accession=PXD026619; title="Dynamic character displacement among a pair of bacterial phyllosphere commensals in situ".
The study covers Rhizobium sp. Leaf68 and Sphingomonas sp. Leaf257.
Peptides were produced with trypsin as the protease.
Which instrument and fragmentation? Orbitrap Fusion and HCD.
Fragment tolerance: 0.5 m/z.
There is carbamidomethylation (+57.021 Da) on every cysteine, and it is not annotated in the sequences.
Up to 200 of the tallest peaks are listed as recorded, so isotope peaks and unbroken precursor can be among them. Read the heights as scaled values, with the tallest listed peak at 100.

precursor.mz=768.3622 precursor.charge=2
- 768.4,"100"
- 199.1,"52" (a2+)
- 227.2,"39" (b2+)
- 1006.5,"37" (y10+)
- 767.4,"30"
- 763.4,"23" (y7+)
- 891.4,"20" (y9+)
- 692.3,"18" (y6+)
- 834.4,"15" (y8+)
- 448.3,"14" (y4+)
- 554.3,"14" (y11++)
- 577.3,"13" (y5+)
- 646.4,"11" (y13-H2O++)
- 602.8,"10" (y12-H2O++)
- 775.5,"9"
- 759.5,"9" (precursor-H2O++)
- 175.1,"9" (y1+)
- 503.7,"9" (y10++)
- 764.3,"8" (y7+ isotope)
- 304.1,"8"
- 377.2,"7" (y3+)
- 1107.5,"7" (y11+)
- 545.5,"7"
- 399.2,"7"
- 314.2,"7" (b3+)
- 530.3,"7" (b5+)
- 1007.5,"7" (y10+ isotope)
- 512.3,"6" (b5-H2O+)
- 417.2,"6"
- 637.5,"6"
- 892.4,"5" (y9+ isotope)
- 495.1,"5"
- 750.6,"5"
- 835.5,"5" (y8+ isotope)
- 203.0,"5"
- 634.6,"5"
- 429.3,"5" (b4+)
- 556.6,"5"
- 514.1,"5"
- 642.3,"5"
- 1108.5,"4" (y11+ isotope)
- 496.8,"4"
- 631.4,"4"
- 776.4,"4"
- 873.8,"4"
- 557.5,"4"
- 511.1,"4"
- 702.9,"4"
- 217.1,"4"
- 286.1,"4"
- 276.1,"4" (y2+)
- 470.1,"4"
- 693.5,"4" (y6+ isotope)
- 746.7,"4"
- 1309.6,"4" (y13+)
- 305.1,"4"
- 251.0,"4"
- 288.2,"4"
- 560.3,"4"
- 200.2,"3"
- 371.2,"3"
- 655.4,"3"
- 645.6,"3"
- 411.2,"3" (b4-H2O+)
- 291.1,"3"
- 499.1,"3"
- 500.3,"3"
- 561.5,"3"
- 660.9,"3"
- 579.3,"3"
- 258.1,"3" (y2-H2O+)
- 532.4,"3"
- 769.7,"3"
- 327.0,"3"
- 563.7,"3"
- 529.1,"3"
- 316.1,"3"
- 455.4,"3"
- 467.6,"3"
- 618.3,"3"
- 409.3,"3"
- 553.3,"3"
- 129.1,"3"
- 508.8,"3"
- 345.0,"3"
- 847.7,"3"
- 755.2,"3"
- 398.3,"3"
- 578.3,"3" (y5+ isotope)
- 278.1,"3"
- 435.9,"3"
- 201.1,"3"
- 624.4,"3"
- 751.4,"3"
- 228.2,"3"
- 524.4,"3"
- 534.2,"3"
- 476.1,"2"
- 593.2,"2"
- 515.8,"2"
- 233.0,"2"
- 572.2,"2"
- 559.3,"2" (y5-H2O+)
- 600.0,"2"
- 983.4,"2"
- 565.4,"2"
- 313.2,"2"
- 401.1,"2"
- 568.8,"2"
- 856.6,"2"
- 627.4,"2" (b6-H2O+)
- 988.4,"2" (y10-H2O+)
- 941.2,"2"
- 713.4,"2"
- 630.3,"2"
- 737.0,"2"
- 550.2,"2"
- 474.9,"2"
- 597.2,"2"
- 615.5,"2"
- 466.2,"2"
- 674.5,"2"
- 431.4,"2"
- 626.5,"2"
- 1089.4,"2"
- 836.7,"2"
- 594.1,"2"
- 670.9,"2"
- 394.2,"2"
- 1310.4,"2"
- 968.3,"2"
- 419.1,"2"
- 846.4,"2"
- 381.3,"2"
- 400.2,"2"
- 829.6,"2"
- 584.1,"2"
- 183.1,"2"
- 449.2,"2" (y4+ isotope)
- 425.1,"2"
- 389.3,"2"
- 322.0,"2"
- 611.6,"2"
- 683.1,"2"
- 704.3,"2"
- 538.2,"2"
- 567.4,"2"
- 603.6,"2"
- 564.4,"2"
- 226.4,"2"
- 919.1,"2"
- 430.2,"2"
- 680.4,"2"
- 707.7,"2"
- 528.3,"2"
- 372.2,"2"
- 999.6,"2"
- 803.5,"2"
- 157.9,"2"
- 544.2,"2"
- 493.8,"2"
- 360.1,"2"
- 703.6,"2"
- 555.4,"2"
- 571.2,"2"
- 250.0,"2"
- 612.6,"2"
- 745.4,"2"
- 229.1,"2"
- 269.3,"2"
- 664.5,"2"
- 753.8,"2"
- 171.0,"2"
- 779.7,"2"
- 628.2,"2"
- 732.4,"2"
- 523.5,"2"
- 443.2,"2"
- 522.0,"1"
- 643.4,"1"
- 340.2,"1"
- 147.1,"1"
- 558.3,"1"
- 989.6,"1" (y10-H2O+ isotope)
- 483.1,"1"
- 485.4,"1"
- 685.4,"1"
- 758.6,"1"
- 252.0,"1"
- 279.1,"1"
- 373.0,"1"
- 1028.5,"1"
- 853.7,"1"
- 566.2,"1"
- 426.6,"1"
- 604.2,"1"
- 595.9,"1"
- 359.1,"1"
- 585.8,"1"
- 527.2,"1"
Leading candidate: LLSDTN[Deamidated]GAADEATTR (90%)
Calculated mass: 1534.7111 Da | Precursor mass error: -0.8 ppm | Share of listed intensity explained: 42% | Order not shown by the fragments: none